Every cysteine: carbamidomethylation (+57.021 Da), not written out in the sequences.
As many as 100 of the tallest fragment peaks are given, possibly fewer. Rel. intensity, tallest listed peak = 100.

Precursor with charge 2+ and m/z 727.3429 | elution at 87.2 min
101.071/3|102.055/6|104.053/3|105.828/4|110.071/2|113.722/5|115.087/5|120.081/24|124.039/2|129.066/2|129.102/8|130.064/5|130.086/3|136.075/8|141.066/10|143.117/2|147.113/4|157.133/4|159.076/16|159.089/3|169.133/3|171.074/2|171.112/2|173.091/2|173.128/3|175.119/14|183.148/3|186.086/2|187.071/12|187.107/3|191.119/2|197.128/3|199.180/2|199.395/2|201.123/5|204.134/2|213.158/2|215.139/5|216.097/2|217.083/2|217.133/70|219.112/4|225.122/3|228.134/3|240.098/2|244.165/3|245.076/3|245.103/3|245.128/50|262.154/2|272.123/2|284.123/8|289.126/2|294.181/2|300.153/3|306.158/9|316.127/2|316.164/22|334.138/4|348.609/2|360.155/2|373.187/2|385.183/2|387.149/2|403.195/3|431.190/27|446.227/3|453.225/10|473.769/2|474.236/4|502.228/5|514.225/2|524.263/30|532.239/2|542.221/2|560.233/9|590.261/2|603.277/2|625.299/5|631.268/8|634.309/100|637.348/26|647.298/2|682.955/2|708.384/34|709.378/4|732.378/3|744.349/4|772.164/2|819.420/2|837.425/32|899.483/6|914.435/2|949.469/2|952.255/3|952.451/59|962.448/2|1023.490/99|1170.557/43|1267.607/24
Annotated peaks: y(1) +R = 175.119; y(2) +M = 306.158; y(3) +F = 453.225; y(4) +A = 524.263; y(5) +I = 637.348; y(6) +A = 708.384; y(7) +E = 837.425; y(8) +D = 952.451; y(9) +A = 1023.490; y(10) +F = 1170.557; y(11) +P = 1267.607; y(11)^2 = 634.309; b(2) +GE = 187.071; b(3) +P = 284.123; b(4) +F = 431.190; b(5) +A = 502.228; y(7)-H2O = 819.420; y(11)-H2O^2 = 625.299; a(2) = 159.076; a(4) = 403.195; a(5) = 474.236; int(FA-CO) = 191.119; int(DE-CO) = 217.083; int(PF-CO) = 217.133; int(FA) = 219.112; int(DE) = 245.076; int(PF) = 245.128; int(PFA) = 316.164; int(FAD) = 334.138; int(ADEA) = 387.149; int(PFADE) = 560.233; int(PFADEA) = 631.268; E immonium = 102.055; M immonium = 104.053; F immonium = 120.081
Candidates, best first:
#1 GEPFADEAIAFMR (secure)
Modified residues: none; Theoretical neutral mass: 1452.6708 Da; Precursor error: +0.3 ppm; Matched intensity: 80%; Bond coverage: 11 of 12

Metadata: Sample species: Marchantia polymorpha. Sample conditions: run type: fraction series; material: thallus with rhizoids; pooled conditions: Tak-1, Tak-2, Mpfer-1, Mpmri-1; extract: strong cation exchange fractionation; fraction: SCX fraction 7. The protease used was trypsin. Tandem mass spectra were obtained on Q Exactive Plus by means of HCD fragmentation.